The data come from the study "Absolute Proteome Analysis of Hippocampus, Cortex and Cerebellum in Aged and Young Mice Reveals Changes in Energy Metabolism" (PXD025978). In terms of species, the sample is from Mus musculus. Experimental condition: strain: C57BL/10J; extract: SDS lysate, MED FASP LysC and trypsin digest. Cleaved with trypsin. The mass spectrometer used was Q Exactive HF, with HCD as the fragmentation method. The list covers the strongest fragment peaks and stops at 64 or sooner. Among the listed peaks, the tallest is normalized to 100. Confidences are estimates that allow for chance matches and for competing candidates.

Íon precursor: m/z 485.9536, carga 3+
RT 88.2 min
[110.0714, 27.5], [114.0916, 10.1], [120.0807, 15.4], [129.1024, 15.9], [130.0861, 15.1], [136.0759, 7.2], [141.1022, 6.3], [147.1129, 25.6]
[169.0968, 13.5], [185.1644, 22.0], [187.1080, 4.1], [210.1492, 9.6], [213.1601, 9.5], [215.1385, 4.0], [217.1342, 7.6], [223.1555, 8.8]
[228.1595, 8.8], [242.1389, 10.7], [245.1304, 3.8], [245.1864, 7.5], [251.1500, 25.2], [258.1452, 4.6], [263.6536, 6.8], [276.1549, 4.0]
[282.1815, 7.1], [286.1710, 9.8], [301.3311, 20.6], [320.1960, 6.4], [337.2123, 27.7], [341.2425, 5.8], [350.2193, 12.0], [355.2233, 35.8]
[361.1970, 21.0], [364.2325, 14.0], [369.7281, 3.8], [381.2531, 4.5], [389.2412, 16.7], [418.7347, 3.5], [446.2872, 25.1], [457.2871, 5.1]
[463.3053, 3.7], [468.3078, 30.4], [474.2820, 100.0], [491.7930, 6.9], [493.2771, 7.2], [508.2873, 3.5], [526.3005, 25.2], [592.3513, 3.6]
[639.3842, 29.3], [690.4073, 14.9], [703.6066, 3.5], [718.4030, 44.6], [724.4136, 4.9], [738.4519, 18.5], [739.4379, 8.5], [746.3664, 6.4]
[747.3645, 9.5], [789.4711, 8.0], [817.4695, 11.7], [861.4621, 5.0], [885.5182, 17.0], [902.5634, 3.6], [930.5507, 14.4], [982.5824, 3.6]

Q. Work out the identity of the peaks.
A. y1 (147.1129), y2 (276.1549), y3 (389.2412), y4 (526.3005), y4^2 (263.6536), y5 (639.3842), y5^2 (320.1960), y6 (738.4519), y6^2 (369.7281), y7 (885.5182), y8 (982.5824), y8^2 (491.7930), b3 (361.1970), b4 (474.2820), b5^2 (286.1710), b6 (718.4030), b7 (817.4695), b8 (930.5507), y1-H2O (129.1024), y1-NH3 (130.0861), y2-H2O (258.1452), y4-H2O (508.2873), a4 (446.2872), a6 (690.4073), a8 (902.5634), internal-VL-CO (185.1644), internal-VL (213.1601), internal-PF-CO (217.1342), internal-LH-CO (223.1555), internal-PF (245.1304), internal-LH (251.1500), internal-VLH (350.2193), internal-LHL (364.2325), internal-VLHL (463.3053), internal-LHLE (493.2771), H immonium (110.0714), F immonium (120.0807)

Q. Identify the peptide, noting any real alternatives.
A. RFGLPFVLHLEK, probability 0.99

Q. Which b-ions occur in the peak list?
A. b3, b4, b5, b6, b7 and b8.

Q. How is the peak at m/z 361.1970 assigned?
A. That peak, m/z 361.1970, is b3: the first 3 residues (RFG), charge 1+.